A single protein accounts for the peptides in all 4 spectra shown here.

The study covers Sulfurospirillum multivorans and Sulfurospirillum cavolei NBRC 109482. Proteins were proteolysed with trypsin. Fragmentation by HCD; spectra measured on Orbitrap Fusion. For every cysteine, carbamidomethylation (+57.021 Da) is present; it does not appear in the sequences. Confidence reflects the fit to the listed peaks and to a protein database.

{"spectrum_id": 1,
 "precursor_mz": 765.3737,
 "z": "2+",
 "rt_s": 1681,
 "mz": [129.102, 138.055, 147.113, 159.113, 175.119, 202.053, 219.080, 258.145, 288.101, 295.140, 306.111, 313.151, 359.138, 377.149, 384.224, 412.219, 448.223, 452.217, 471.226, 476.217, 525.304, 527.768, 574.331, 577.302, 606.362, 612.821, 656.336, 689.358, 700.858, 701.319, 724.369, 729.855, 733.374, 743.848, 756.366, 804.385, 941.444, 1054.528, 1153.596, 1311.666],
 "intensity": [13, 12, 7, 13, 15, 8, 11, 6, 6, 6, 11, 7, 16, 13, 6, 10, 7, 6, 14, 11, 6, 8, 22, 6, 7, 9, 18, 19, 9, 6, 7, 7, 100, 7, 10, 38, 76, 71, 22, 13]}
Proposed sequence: AM[Oxidation]SAVLHDDASQIR
Conf.: near certain
Annotated peaks:
  175.119 y1
  574.331 y5
  689.358 y6
  804.385 y7
  941.444 y8
  471.226 y8++
  1054.528 y9
  527.768 y9++
  1153.596 y10
  577.302 y10++
  612.821 y11++
  1311.666 y12
  656.336 y12++
  729.855 y13++
  219.080 b2
  306.111 b3
  377.149 b4
  476.217 b5
  288.101 b3-H2O
  313.151 b4-CH4SO
  359.138 b4-H2O
  412.219 b5-CH4SO
  525.304 b6-CH4SO
  448.223 a5
  733.374 prec-CH4SO++
  756.366 prec-H2O++
  258.145 int(SAV)

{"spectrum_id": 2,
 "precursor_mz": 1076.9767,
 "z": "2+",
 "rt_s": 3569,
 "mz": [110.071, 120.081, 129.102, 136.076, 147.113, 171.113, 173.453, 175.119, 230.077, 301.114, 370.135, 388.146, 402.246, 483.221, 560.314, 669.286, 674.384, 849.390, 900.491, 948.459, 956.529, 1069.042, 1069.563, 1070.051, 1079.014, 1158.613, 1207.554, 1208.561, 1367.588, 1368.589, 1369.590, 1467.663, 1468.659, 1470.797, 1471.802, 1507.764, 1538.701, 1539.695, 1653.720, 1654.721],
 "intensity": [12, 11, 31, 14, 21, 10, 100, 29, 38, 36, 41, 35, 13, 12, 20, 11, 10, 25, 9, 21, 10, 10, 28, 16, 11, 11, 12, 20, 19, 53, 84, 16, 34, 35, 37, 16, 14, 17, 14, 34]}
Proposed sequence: NDASIDAVCMQVCESAGGLR
Conf.: near certain
Annotated peaks:
  175.119 y1
  402.246 y4
  560.314 y6
  849.390 y8
  948.459 y9
  1207.554 y11
  1367.588 y12
  230.077 b2
  301.114 b3
  388.146 b4
  370.135 b4-H2O
  483.221 b5-H2O
  669.286 b7-H2O

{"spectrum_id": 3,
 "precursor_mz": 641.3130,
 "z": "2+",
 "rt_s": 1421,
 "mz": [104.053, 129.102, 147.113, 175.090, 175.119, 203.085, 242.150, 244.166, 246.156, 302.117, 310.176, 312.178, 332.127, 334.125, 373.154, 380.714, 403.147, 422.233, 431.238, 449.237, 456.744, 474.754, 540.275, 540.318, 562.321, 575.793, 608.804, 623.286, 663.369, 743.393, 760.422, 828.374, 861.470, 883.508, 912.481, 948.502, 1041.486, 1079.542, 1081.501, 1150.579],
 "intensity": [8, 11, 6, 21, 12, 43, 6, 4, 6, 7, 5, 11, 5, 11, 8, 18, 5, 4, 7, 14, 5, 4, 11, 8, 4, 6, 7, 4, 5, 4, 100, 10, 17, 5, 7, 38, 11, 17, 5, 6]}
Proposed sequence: MAMSTPTIHHR
Conf.: near certain
Annotated peaks:
  175.119 y1
  312.178 y2
  449.237 y3
  562.321 y4
  663.369 y5
  760.422 y6
  380.714 y6++
  861.470 y7
  431.238 y7++
  948.502 y8
  474.754 y8++
  1079.542 y9
  540.275 y9++
  1150.579 y10
  575.793 y10++
  203.085 b2
  334.125 b3
  743.393 y6-NH3
  422.233 y7-H2O++
  403.147 b4-H2O
  175.090 a2
  104.053 immonium M

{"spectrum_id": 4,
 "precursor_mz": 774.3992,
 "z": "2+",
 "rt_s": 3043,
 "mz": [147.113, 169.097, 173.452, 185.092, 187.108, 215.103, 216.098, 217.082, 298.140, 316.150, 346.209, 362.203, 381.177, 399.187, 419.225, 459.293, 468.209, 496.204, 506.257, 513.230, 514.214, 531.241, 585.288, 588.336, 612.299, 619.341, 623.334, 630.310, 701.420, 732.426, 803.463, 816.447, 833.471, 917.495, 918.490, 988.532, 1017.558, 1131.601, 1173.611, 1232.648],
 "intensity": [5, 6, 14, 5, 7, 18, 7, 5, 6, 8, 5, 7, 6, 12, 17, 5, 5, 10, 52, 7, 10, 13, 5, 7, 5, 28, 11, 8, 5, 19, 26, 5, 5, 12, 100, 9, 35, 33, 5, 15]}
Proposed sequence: VDTTNVDALISGSQK
Conf.: near certain
Annotated peaks:
  147.113 y1
  362.203 y3
  419.225 y4
  506.257 y5
  619.341 y6
  732.426 y7
  803.463 y8
  918.490 y9
  1017.558 y10
  1131.601 y11
  1232.648 y12
  215.103 b2
  316.150 b3
  531.241 b5
  630.310 b6
  298.140 b3-H2O
  399.187 b4-H2O
  513.230 b5-H2O
  514.214 b5-NH3
  612.299 b6-H2O
  187.108 a2
  216.098 int(TN)
  217.082 int(DT)
Likely interfering peptide: IMIHQPLGGAQGQATDIEIQAK (3+, m/z 773.74): y3 346.209, y4 459.293, y5 588.336, b5 623.334, y6 701.420, y7 816.447, b7 833.471, y8 917.495, y9 988.532, y11 1173.611

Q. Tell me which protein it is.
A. Aminotransferase (SMUL_2665, A0AA86ANF0, Sulfurospirillum multivorans).

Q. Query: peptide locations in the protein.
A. MAMSTPTIHHR (17-27), NDASIDAVCMQVCESAGGLR (119-138), VDTTNVDALISGSQK (170-184), AMSAVLHDDASQIR (286-299).

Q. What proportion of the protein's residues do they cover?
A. The coverage comes to 60 of 369 residues, or 16%.